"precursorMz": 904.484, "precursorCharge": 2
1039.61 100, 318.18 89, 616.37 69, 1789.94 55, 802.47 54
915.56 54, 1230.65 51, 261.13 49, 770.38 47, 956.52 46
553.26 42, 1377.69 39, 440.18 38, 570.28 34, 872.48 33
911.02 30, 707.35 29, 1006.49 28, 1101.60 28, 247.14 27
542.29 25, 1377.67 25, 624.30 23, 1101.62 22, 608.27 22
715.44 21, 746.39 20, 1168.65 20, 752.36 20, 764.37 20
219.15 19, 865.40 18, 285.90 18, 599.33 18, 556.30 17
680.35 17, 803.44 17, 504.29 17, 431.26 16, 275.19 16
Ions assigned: 318.18: b3+ | 616.37: y5+ | 802.47: y7+ | 915.56: y8+ | 1230.65: y11+ | 261.13: int LM(ox) | 1377.69: y12+ | 872.48: precursor-CH4SO++ | 707.35: b6+ | 1006.49: b9+ | 247.14: b2+ | 1101.62: y10+ | 715.44: y6+ | 764.37: b7+ | 219.15: a2+ | 599.33: y5-NH3+ | 680.35: y12-H2O++ | 431.26: b4+
Suggested sequence: VFALM(ox)EGEISVLQVEK [secure, 99%]
Mods: oxidation on M5
Monoisotopic mass: 1806.9437 Da
Explained intensity: 49%
Cleavages seen: 10 of 15
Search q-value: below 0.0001
Protein: Lon protease (lon, B8GX12)
Protein's organism: Caulobacter vibrioides

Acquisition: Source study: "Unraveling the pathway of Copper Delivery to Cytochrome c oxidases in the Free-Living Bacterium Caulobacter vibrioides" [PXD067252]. The specimen is from Caulobacter vibrioides NA1000. Sample conditions: strain: NA1000; material: whole cells. Protease: trypsin. Data acquired on timsTOF Pro.